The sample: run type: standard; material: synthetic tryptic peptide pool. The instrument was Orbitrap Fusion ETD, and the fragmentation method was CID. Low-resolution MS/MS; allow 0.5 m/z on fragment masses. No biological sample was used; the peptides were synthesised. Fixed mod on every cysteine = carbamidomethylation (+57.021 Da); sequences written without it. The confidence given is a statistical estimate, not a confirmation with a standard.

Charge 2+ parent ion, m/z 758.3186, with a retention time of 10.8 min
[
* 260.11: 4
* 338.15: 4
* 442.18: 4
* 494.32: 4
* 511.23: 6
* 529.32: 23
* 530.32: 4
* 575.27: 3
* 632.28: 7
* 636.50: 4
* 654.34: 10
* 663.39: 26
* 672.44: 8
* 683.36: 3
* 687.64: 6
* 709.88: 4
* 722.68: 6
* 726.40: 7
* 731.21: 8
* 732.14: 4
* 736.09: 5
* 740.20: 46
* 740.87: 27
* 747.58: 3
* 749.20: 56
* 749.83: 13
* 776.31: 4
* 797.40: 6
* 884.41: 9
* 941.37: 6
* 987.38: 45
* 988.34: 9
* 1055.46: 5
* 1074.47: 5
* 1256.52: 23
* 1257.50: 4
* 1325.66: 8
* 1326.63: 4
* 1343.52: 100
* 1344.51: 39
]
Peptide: QPESSPGGGSGGGGGSSPG
Certainty: 99%
Close rivals: none
PTMs: none
Molecular formula: C58H90N20O28
Mass error: -0.5 ppm
Observed mass: 1514.623 Da
Matched peaks:
[
* 260.11: 4 y3
* 338.15: 4 b3-NH3
* 442.18: 4 b4
* 494.32: 4 ?
* 511.23: 6 b5-H2O
* 529.32: 23 b5
* 530.32: 4 b5 isotope
* 575.27: 3 y8
* 632.28: 7 y9
* 636.50: 4 ?
* 654.34: 10 ?
* 663.39: 26 ?
* 672.44: 8 ?
* 683.36: 3 b7
* 687.64: 6 ?
* 709.88: 4 ?
* 722.68: 6 ?
* 726.40: 7 ?
* 731.21: 8 ?
* 732.14: 4 ?
* 736.09: 5 ?
* 740.20: 46 b8
* 740.87: 27 ?
* 747.58: 3 ?
* 749.20: 56 precursor-H2O^2
* 749.83: 13 ?
* 776.31: 4 y11
* 797.40: 6 b9
* 884.41: 9 b10
* 941.37: 6 b11
* 987.38: 45 y14
* 988.34: 9 y14 isotope
* 1055.46: 5 b13
* 1074.47: 5 y15
* 1256.52: 23 b16
* 1257.50: 4 b16 isotope
* 1325.66: 8 b17-H2O
* 1326.63: 4 ?
* 1343.52: 100 b17
* 1344.51: 39 b17 isotope
]